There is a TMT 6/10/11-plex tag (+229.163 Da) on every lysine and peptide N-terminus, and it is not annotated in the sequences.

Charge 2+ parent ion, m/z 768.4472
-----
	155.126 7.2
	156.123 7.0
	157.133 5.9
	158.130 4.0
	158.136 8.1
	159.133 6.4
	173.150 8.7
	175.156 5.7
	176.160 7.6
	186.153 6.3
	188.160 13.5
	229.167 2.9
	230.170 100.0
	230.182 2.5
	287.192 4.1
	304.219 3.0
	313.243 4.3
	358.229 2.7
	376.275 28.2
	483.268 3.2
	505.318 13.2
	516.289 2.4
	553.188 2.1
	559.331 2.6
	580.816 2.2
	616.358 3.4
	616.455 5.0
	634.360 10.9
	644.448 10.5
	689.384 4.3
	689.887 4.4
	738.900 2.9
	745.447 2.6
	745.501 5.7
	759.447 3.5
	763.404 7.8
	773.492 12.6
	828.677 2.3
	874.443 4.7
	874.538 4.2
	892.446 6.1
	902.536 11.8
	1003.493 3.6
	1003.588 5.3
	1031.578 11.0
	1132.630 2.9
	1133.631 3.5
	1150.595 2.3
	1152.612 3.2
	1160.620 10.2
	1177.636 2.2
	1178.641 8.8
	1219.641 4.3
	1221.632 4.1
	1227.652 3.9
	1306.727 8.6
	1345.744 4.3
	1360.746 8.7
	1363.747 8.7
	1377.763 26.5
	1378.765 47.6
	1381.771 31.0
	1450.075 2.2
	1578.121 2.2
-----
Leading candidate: GKEEEEK - 0.98
Precursor mass error: -0.8 ppm
Intensity explained: 47%
Bond coverage: 6 of 6
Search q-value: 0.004
Neutral mass: 1534.880 Da
Stretches of unproven order: none
Explained peaks: y1 = 376.275; y2 = 505.318; y3 = 634.360; y4 = 763.404; y5 = 892.446; b1 = 287.192; b2 = 644.448; b3 = 773.492; b4 = 902.536; b5 = 1031.578; b5^2+ = 516.289; b6 = 1160.620; b6^2+ = 580.816; y5-H2O = 874.443; a2 = 616.455; a3 = 745.501; a4 = 874.538; a5 = 1003.588; a6 = 1132.630; p-H2O^2+ = 759.447; intact tag = 230.170; a6 M+1 = 1133.631

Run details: Sampled organism(s): Lathyrus oleraceus subsp. oleraceus. The proteins had been digested by trypsin. Recorded with HCD fragmentation (instrument: Q Exactive).